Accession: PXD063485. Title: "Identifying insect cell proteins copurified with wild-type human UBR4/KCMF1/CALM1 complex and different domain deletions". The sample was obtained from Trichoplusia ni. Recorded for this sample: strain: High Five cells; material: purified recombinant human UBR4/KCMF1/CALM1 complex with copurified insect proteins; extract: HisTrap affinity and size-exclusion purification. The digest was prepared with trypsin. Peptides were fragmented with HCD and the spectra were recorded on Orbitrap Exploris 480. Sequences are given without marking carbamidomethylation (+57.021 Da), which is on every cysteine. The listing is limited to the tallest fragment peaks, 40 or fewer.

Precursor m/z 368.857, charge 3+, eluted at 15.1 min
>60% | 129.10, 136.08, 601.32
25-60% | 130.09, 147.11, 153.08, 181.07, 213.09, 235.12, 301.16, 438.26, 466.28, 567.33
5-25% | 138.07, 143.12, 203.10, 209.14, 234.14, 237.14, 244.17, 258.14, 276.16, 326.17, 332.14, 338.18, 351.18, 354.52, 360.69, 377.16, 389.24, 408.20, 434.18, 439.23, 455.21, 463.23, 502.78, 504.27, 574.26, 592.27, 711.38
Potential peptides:
1. (carb)-HVNGSTYRK: 0.80
Measured neutral mass: 1103.549 Da
Peak assignments:
y1-18 129.10
y1-17 130.09
imm. Y 136.08
y1 147.11
a1 153.08
b1 181.07
b3-17 377.16
b4-17 434.18
y3 466.28
y4 567.33
y6 711.38